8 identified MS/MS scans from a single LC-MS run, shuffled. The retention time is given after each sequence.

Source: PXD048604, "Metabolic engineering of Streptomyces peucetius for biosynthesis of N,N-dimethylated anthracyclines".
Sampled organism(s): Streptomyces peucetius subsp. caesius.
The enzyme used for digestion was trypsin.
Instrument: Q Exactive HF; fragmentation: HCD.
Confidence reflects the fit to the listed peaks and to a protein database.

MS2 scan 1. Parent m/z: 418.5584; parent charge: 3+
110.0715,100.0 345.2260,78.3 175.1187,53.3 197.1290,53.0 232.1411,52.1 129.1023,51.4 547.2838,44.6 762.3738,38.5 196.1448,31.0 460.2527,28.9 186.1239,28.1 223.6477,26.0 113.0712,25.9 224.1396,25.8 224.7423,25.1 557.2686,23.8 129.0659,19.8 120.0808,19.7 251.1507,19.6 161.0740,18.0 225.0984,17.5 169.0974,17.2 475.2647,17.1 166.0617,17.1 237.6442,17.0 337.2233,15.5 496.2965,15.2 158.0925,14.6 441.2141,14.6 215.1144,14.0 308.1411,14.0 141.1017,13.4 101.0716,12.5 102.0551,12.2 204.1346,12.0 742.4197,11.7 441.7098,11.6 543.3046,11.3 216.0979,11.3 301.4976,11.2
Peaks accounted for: 175.1187 is y1; 232.1411 is y2; 345.2260 is y3; 460.2527 is y4; 547.2838 is y5; 762.3738 is y7; 158.0925 is y1-17; 215.1144 is y2-17; 441.2141 is y8-18(2+); 441.7098 is y8-17(2+); 224.1396 is b2-18; 337.2233 is b3-18; 475.2647 is b4-17; 237.6442 is b4-18(2+); 101.0716 is a1; 216.0979 is int SQ; 225.0984 is int HS; 251.1507 is int IH; 110.0715 is imm. H
Best candidate: QIIHSQSDIGR
Reliability: very strong
RT (min): 22.4

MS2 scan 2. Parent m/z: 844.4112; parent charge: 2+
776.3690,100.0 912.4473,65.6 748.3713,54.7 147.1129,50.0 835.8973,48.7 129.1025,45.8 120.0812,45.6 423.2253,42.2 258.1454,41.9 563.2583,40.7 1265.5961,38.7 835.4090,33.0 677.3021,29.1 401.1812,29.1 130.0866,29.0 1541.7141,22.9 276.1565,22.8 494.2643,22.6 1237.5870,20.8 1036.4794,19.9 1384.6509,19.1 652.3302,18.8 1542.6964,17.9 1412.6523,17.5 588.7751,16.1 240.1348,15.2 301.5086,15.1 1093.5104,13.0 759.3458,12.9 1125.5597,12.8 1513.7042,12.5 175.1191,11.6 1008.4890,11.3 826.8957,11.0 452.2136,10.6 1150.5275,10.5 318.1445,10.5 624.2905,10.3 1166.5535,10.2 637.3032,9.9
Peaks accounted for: 147.1129 is y1; 276.1565 is y2; 423.2253 is y3; 494.2643 is y4; 652.3302 is y6; 912.4473 is y8; 1125.5597 is y10; 563.2583 is b4; 677.3021 is b5; 776.3690 is b6; 1036.4794 is b8; 1093.5104 is b9; 1265.5961 is b11; 1412.6523 is b12; 1541.7141 is b13; 129.1025 is y1-18; 130.0866 is y1-17; 258.1454 is y2-18; 759.3458 is b6-17; 588.7751 is b10-18(2+); 624.2905 is b11-18(2+); 748.3713 is a6; 1008.4890 is a8; 1513.7042 is a13; 835.4090 is p-18(2+); 835.8973 is p-17(2+); 318.1445 is int PYG; 637.3032 is int PYGTAF; 120.0812 is imm. F
Best candidate: QRYDNVPYGTAFEK
Reliability: very strong
RT (min): 35.9

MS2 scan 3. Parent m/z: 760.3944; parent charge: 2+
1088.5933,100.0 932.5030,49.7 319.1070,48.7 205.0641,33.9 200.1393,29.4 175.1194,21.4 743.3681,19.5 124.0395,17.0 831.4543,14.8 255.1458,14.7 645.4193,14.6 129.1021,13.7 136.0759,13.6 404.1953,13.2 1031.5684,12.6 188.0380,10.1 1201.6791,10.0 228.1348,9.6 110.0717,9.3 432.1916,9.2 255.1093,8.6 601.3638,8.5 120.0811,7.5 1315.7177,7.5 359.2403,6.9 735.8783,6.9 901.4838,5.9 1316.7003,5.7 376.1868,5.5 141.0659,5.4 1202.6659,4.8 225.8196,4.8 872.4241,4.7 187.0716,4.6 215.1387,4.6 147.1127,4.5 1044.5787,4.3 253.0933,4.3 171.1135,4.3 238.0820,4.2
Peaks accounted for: 175.1194 is y1; 359.2403 is y3; 601.3638 is y5; 831.4543 is y7; 932.5030 is y8; 1031.5684 is y9; 1088.5933 is y10; 1201.6791 is y11; 1315.7177 is y12; 205.0641 is b2; 319.1070 is b3; 432.1916 is b4; 141.0659 is b2-64; 255.1093 is b3-64; 404.1953 is a4; 171.1135 is int IG; 200.1393 is int NI-28; 228.1348 is int NI
Best candidate: GM[Oxidation]NIGVTTELEIAR
Reliability: very strong
RT (min): 45.3

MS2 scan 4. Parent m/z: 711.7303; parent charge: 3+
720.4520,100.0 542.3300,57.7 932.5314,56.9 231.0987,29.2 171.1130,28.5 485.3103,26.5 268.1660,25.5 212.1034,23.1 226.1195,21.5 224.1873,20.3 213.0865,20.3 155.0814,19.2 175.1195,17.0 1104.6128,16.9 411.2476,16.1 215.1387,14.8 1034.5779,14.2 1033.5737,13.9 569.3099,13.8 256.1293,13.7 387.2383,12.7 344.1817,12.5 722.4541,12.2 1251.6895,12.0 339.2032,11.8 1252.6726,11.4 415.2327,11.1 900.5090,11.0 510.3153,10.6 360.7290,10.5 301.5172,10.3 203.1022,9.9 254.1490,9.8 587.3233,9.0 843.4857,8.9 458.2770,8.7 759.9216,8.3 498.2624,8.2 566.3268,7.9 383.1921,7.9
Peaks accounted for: 175.1195 is y1; 411.2476 is y3; 510.3153 is y4; 720.4520 is y6; 360.7290 is y6(2+); 932.5314 is y8; 1033.5737 is y9; 1104.6128 is y10; 1251.6895 is y11; 759.9216 is y14(2+); 171.1130 is b2; 254.1490 is b3-18; 383.1921 is b4-18; 155.0814 is int PG; 203.1022 is int TE-28; 213.0865 is int PD; 215.1387 is int LT; 231.0987 is int TE; 256.1293 is int TPG; 268.1660 is int PGL; 344.1817 is int TEL; 415.2327 is int PGLF; 587.3233 is int PGLFAT; 1034.5779 is y9+i
Best candidate: AVTELTPGLFATPDPLVVHR
Reliability: very strong
RT (min): 60.5

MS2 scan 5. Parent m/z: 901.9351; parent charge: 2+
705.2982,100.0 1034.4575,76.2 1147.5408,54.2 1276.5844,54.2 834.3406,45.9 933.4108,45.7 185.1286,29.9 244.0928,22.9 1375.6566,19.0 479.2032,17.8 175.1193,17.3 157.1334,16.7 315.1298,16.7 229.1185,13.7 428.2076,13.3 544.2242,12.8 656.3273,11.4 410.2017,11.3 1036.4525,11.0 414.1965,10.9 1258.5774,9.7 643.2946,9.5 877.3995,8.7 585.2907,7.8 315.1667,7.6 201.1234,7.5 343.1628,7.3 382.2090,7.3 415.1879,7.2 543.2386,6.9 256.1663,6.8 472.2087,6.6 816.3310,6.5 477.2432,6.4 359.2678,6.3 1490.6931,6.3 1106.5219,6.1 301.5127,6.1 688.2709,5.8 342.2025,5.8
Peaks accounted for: 175.1193 is y1; 479.2032 is y4; 705.2982 is y6; 834.3406 is y7; 933.4108 is y8; 1034.4575 is y9; 1147.5408 is y10; 1276.5844 is y11; 1375.6566 is y12; 1490.6931 is y13; 185.1286 is b2; 256.1663 is b3; 656.3273 is b7; 688.2709 is y6-17; 816.3310 is y7-18; 1258.5774 is y11-18; 410.2017 is b5-18; 157.1334 is a2; 201.1234 is int TV; 229.1185 is int VE; 244.0928 is int AGD; 315.1298 is int AAGD; 342.2025 is int VEL; 343.1628 is int AGDV
Best candidate: LAAGDVELTVEPESGC[Carbamidomethyl]R
Reliability: very strong
RT (min): 42.2

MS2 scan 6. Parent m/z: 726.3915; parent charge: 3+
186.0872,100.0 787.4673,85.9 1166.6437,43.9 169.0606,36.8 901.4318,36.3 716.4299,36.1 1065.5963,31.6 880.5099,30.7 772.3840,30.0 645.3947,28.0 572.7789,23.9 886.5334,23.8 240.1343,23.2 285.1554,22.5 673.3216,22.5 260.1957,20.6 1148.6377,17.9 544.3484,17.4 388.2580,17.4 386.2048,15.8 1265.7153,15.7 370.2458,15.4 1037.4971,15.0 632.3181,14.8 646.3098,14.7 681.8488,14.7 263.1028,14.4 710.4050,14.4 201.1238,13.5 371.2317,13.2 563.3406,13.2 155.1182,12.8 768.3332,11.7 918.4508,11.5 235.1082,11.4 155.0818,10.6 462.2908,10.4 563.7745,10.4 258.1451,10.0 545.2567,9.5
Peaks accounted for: 260.1957 is y2; 388.2580 is y3; 544.3484 is y5; 645.3947 is y6; 716.4299 is y7; 787.4673 is y8; 886.5334 is y9; 1148.6377 is y11; 545.2567 is b5; 673.3216 is b6; 772.3840 is b7; 901.4318 is b8; 572.7789 is b10(2+); 646.3098 is b11(2+); 370.2458 is y3-18; 371.2317 is y3-17; 563.7745 is b10-18(2+); 235.1082 is int DF-28; 240.1343 is int EK-18; 258.1451 is int EK; 263.1028 is int DF; 285.1554 is int GVQ; 386.2048 is int TGVQ
Best candidate: KGETEQVEKDFVAATGVQLK
Reliability: very strong
RT (min): 46.2

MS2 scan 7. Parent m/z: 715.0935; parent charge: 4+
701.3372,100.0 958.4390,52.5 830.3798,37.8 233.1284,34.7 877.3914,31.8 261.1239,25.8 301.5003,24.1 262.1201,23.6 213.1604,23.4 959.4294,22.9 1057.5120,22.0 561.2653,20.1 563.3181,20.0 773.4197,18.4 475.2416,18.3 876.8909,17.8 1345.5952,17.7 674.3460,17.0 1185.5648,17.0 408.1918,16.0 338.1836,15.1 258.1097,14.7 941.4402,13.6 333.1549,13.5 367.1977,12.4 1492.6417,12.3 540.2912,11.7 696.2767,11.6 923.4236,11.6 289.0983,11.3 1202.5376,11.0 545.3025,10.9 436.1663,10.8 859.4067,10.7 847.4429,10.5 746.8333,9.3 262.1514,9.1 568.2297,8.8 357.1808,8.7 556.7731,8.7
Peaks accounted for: 338.1836 is y2; 475.2416 is y3; 701.3372 is y5; 830.3798 is y6; 958.4390 is y7; 1057.5120 is y8; 1185.5648 is y9; 1345.5952 is y10; 1492.6417 is y11; 746.8333 is y11(2+); 876.8909 is y13(2+); 213.1604 is b2; 545.3025 is b5; 674.3460 is b6; 773.4197 is b7; 233.1284 is int PY-28; 258.1097 is int QE; 261.1239 is int PY; 262.1201 is int FN; 289.0983 is int C[Carbamidomethyl]Q; 333.1549 is int GFQ; 408.1918 is int PYF; 436.1663 is int FC[Carbamidomethyl]Q; 696.2767 is int PYFC[Carbamidomethyl]Q; 877.3914 is y13(2+)+i
Best candidate: VIGFQEVFNAPYFC[Carbamidomethyl]QVQEPEHYR
Reliability: very strong
RT (min): 63.8

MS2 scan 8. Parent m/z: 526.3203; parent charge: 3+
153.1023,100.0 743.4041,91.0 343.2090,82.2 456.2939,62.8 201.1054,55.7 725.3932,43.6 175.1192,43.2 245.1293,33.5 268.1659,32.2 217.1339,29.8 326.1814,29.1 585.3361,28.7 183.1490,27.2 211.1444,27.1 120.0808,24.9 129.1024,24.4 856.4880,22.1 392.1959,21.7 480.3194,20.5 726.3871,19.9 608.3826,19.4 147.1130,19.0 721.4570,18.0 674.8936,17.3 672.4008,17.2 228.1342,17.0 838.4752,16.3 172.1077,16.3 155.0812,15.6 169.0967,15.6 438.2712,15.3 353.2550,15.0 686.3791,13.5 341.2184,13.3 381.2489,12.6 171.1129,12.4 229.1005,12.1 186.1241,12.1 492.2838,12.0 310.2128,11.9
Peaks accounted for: 175.1192 is y1; 343.2090 is y3; 172.1077 is y3(2+); 456.2939 is y4; 585.3361 is y5; 686.3791 is y6; 743.4041 is y7; 856.4880 is y8; 171.1129 is b2; 268.1659 is b3; 381.2489 is b4; 480.3194 is b5; 608.3826 is b6; 721.4570 is b7; 326.1814 is y3-17; 725.3932 is y7-18; 838.4752 is y8-18; 153.1023 is b2-18; 353.2550 is a4; 155.0812 is int GP; 169.0967 is int PA; 183.1490 is int PL-28; 211.1444 is int PL; 228.1342 is int VQ; 310.2128 is int PLV; 341.2184 is int LVQ; 438.2712 is int PLVQ
Best candidate: LGPLVQLLGTELPAR
Reliability: very strong
RT (min): 65.0